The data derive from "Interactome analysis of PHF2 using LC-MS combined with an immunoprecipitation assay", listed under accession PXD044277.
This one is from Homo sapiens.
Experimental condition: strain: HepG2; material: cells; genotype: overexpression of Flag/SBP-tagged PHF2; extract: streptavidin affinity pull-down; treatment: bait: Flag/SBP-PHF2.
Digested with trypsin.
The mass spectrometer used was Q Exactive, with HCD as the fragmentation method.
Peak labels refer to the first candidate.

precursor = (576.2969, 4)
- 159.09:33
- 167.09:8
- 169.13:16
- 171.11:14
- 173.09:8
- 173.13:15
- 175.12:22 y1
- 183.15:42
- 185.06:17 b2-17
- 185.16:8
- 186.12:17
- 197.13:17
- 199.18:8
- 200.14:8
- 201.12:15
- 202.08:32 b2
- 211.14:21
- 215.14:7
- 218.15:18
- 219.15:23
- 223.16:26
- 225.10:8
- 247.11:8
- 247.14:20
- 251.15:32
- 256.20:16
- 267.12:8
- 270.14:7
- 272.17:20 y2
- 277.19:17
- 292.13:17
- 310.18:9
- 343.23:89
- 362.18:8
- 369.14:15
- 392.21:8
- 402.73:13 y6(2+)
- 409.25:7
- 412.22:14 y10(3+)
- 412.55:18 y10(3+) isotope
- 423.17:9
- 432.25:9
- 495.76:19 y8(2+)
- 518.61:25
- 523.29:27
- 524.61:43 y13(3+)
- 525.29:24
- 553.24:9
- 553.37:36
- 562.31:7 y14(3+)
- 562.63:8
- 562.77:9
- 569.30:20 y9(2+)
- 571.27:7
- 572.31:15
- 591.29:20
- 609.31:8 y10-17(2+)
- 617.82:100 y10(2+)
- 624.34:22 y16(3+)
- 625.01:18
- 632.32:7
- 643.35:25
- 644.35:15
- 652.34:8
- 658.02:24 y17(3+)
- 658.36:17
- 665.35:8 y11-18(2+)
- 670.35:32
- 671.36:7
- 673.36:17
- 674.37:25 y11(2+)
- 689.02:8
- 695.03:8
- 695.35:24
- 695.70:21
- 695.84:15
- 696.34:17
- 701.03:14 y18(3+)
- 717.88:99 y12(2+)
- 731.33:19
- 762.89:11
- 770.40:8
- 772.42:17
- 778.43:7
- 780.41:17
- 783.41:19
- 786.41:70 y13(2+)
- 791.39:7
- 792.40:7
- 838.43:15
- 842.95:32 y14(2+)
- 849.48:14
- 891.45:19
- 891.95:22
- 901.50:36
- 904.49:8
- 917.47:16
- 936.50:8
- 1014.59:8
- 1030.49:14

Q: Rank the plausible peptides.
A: SNETSVIHSLPFGEQTFRPR [0.99]

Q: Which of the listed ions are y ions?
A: y1, y2, y6, y8, y9, y10, y11, y12, y13, y14, y16, y17 and y18.

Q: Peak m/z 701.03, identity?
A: m/z 701.03 is assigned as y18(3+), that is, the last 18 residues (ETSVIHSLPFGEQTFRPR), charge 3+.

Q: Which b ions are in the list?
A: b2.